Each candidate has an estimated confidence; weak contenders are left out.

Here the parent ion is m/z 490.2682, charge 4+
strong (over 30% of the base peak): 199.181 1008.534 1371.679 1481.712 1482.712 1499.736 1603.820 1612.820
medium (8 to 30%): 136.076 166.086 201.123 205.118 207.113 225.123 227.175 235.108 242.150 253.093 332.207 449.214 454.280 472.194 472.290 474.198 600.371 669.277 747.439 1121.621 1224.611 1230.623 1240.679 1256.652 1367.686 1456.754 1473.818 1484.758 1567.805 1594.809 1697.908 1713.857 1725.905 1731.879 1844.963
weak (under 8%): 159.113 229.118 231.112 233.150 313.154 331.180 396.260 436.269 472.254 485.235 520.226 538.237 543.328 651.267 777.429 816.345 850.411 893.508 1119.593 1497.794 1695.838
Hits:
#1 LLQFTDKRFQPVHDLT (good)
Mods: none
Calculated monoisotopic mass: 1957.0421 Da
Precursor mass error: +0.8 ppm
Explained intensity: 25%
Cleavages seen: 7 of 15
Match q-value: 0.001
Precursor neutral mass: 1957.044 Da
Order taken from the database: T5-D6, K7-V12, H13-D14, L15-T16
Matched peaks:
233.150,y2
485.235,y4
1240.679,y10
1456.754,y12
1603.820,y13
1731.879,y14
1844.963,y15
227.175,b2
1473.818,b12
1725.905,b14
1713.857,y14-H2O
199.181,a2
1697.908,a14
449.214,internal PVHD
472.254,internal FQPV

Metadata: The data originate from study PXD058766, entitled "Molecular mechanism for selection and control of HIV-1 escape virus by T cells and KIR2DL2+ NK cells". Species in the dataset: Homo sapiens and Human immunodeficiency virus 1. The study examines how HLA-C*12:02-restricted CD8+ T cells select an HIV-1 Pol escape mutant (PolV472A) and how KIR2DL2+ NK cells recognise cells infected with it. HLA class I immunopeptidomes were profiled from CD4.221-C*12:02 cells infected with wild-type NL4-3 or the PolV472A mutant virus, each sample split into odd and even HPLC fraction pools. Recorded for this sample: strain: CD4.221-C*12:02; material: B lymphoblastoid cells; treatment: HIV-1 NL4-3 PolV472A infection; genotype: virus Pol V472A mutant; time: 3 days post infection; extract: HLA class I peptides (W6/32 immunoprecipitation); fraction: odd fraction pool. Digestion protocol: none (no protease). Instrument | Q Exactive HF.